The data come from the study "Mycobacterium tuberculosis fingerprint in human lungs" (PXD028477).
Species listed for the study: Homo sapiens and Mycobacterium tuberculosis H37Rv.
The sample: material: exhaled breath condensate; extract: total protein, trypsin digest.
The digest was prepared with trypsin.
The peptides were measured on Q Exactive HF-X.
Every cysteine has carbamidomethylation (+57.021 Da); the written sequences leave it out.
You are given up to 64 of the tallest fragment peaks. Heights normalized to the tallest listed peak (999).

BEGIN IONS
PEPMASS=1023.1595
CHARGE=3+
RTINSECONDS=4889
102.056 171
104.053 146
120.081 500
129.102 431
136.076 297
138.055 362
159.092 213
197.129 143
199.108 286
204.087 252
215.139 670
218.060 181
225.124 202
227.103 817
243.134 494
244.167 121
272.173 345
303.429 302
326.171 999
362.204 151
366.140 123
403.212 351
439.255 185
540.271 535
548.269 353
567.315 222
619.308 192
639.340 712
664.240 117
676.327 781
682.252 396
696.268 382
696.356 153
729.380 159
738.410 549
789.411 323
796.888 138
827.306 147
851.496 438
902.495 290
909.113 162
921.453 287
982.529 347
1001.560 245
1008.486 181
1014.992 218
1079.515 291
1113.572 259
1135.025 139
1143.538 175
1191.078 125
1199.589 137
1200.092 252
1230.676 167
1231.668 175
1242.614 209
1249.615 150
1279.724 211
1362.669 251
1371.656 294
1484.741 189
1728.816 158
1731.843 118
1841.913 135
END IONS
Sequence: ELTPEVLQ(+0.98)EWLDELEEMMLVVHMPR, probability 60%
Ion assignments: {"a1": 102.056, "imm M": 104.053, "imm W": 159.092, "int. TP": 199.108, "a2": 215.139, "b2-H2O": 225.124, "int. PE": 227.103, "b2": 243.134, "y2": 272.173, "b3-H2O": 326.171, "y3": 403.212, "int. PEVL": 439.255, "y4": 540.271, "y5": 639.340, "y6": 738.410, "y7": 851.496, "y15^2+": 921.453, "y8": 982.529, "y9": 1113.572, "y18-NH3^2+": 1135.025, "y18^2+": 1143.538, "y19-H2O^2+": 1191.078, "y19^2+": 1200.092, "y10": 1242.614, "y20^2+": 1249.615, "y22^2+": 1362.669, "y11": 1371.656, "y12": 1484.741, "y14": 1728.816, "y15": 1841.913}